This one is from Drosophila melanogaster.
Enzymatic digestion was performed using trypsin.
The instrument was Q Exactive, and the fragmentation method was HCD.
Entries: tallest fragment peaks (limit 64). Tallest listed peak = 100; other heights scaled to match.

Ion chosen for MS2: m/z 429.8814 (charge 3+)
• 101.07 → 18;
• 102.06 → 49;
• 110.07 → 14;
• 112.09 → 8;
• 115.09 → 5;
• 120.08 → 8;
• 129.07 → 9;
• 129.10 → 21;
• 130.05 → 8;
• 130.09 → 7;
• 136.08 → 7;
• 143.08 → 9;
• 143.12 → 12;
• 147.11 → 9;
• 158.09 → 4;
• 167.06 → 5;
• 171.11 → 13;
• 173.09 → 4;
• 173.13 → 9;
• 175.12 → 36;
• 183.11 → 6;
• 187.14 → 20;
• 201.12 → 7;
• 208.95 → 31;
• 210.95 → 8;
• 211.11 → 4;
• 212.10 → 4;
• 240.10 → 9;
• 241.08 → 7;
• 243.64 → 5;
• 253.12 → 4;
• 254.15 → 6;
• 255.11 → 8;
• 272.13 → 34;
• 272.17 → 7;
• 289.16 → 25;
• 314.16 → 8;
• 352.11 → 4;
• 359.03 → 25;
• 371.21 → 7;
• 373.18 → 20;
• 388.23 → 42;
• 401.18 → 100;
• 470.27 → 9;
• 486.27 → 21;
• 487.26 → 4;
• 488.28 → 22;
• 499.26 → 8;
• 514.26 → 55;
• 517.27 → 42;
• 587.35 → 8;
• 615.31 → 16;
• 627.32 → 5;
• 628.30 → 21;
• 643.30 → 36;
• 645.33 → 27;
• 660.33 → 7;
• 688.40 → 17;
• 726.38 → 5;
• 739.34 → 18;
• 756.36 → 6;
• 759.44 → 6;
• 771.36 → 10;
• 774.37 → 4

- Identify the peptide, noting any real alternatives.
  RDEIEQEVNR, very high

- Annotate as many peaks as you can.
  401.18 -> b3, 514.26 -> b4, 102.06 -> immonium E, 388.23 -> y3, 517.27 -> y4, 643.30 -> b5, 175.12 -> y1, 272.13 -> b2, 645.33 -> y5, 289.16 -> y2, 486.27 -> a4, 628.30 -> y5-NH3, 373.18 -> a3, 101.07 -> immonium Q, 615.31 -> a5, 771.36 -> b6, 314.16 -> y5-H2O++, 112.09 -> immonium R-NH3, 255.11 -> b2-NH3, 499.26 -> y4-H2O, 756.36 -> y6-H2O, 627.32 -> y5-H2O, 774.37 -> y6, 158.09 -> y1-NH3

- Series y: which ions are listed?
  y1, y2, y3, y4, y5 and y6.